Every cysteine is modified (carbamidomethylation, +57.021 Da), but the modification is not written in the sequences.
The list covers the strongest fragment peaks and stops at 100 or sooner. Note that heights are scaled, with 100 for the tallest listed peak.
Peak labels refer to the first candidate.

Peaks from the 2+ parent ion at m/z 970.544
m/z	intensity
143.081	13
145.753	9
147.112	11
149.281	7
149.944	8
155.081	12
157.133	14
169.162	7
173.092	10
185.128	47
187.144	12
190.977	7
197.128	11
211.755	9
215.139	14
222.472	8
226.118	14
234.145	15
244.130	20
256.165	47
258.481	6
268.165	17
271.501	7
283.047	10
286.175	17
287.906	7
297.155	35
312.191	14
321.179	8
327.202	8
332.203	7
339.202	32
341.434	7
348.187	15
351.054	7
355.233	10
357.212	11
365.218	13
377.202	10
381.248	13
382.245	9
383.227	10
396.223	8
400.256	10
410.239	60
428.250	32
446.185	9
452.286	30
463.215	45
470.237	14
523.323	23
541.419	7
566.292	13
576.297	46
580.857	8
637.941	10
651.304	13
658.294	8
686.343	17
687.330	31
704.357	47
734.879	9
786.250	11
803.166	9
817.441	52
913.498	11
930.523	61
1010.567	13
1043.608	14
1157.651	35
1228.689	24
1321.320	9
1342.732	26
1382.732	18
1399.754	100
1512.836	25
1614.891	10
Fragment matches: {"internal-AA": 143.081, "y1": 147.112, "internal-AT-18": 155.081, "a2": 157.133, "internal-AT": 173.092, "b2": 185.128, "internal-TI-28": 187.144, "internal-TI-18": 197.128, "internal-TI": 215.139, "internal-AAT-18": 226.118, "y2": 234.145, "internal-AAT": 244.130, "b3": 256.165, "internal-ATI-18": 268.165, "internal-ATI": 286.175, "b4": 327.202, "y3": 348.187, "internal-LLQ": 355.233, "internal-AATI": 357.212, "a5": 400.256, "b5-18": 410.239, "b5": 428.250, "y4-17": 446.185, "y4": 463.215, "b6-18": 523.323, "y5": 576.297, "y6-18": 686.343, "y6-17": 687.330, "y6": 704.357, "y7": 817.441, "y8-17": 913.498, "y8": 930.523, "b11": 1010.567, "y9": 1043.608, "y10": 1157.651, "y11": 1228.689, "y12": 1342.732, "y13-17": 1382.732, "y13": 1399.754, "y14": 1512.836}
Candidates, best first:
- IAAATIGNANILLQIDNSK	99%
Modifications: none
Molecular formula: C84H146N24O28
Monoisotopic mass: 1939.0738 Da
Explained intensity: 71%
Backbone bonds with an ion: 17 of 18
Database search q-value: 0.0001
Observed mass: 1939.073 Da

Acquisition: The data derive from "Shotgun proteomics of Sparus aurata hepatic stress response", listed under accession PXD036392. This one is from Sparus aurata. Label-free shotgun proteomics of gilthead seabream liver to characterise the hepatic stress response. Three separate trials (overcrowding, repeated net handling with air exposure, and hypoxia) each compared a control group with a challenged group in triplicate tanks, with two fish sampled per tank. Sample details: material: liver; trial: overcrowding; time: 54 days. Digested with trypsin. The mass spectrometer used for acquisition was Q Exactive.